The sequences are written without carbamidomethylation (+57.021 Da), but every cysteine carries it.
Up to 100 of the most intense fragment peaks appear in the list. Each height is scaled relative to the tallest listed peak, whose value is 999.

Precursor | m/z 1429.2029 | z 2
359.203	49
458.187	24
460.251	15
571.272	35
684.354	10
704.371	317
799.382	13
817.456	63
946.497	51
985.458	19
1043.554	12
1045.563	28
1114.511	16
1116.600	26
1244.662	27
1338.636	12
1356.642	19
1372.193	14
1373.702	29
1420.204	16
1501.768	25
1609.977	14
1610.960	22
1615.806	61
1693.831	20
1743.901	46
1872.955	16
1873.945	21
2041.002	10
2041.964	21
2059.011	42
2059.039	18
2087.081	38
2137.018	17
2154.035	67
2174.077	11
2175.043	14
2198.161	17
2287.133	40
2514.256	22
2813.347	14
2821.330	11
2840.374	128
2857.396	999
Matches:
* DVENILDWEKNQEQAVEIPFTPSR (99%)
Modified residues: none
Elemental formula: C126H193N33O43
Theoretical neutral mass: 2856.3930 Da
Precursor mass error: -0.6 ppm
Intensity explained: 86%
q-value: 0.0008
Order not shown by the fragments: D1-E3, P19-F20, P22-R24
Matched peaks: 359.203 -> y3, 458.187 -> b4, 460.251 -> y4, 571.272 -> b5, 684.354 -> b6, 704.371 -> y6, 799.382 -> b7, 817.456 -> y7, 946.497 -> y8, 985.458 -> b8, 1045.563 -> y9, 1114.511 -> b9, 1116.600 -> y10, 1244.662 -> y11, 1338.636 -> b11-H2O, 1356.642 -> b11, 1373.702 -> y12, 1420.204 -> prec-H2O^2, 1501.768 -> y13, 1615.806 -> y14, 1743.901 -> y15, 1872.955 -> y16, 1873.945 -> y16 iso1, 2041.002 -> y17-H2O, 2059.011 -> y17, 2137.018 -> b18-NH3, 2154.035 -> b18, 2287.133 -> y19, 2514.256 -> y21, 2857.396 -> prec

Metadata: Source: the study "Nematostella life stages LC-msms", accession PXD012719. The analysed material came from Nematostella vectensis. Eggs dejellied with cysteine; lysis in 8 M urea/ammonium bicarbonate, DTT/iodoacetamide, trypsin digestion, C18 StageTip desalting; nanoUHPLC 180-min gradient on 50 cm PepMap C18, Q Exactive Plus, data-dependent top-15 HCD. The protein sample was treated with trypsin for digestion. The software merged each recognised isotope cluster into one peak at charge 1.